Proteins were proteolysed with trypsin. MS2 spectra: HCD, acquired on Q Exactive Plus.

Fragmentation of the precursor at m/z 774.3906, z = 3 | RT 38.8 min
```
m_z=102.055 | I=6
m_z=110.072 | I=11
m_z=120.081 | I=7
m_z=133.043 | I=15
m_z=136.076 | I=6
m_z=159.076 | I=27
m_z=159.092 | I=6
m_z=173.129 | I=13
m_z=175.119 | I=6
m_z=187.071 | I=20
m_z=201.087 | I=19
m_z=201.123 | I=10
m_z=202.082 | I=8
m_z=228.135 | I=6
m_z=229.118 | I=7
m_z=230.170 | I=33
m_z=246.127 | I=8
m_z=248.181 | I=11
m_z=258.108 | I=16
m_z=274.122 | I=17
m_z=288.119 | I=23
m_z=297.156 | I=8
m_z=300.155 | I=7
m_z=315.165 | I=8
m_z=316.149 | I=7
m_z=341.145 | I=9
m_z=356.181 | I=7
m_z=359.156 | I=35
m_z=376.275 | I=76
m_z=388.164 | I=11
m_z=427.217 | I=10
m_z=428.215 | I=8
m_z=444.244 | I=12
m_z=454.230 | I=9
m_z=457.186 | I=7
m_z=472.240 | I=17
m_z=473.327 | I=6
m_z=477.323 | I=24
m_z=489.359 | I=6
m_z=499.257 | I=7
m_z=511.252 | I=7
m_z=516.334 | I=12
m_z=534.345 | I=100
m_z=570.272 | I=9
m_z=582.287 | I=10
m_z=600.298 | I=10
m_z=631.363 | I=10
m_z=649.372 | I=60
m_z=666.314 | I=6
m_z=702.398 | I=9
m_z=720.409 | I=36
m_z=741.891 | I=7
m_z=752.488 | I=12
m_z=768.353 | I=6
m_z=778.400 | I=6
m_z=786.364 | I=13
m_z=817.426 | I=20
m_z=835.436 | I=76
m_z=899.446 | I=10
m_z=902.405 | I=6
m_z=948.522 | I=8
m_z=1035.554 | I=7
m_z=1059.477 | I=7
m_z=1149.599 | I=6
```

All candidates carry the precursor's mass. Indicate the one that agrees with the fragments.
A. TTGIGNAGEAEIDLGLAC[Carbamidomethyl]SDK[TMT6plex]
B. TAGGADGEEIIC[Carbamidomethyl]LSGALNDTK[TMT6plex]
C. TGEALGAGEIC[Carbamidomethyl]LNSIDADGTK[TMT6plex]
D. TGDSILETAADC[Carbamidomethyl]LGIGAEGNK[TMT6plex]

The answer is C.

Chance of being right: 99%
Identified fragments: {"imm E": 102.06, "imm C(cam)": 133.04, "b2": 159.08, "SI-CO internal": 173.13, "GE internal": 187.07, "EA internal": 201.09, "SI internal": 201.12, "NS internal": 202.08, "LN internal": 228.14, "ID internal": 229.12, "cleaved tag": 230.17, "IC[Carbamidomethyl]-CO internal": 246.13, "GEA internal": 258.11, "IC[Carbamidomethyl] internal": 274.12, "b3": 288.12, "LNS-H2O internal": 297.16, "GEI internal": 300.16, "LNS internal": 315.17, "SID internal": 316.15, "b4-H2O": 341.15, "b4": 359.16, "y1": 376.28, "C[Carbamidomethyl]LN internal": 388.16, "a5": 444.24, "b5-H2O": 454.23, "b5": 472.24, "y2": 477.32, "b6-H2O": 511.25, "y3-H2O": 516.33, "y3": 534.35, "b7-H2O": 582.29, "b7": 600.30, "y4-H2O": 631.36, "y4": 649.37, "y5-H2O": 702.40, "y5": 720.41, "b9-H2O": 768.35, "b9": 786.36, "y6-H2O": 817.43, "y6": 835.44, "b10": 899.45, "y7": 948.52, "y8": 1035.55, "b11": 1059.48, "y9": 1149.60}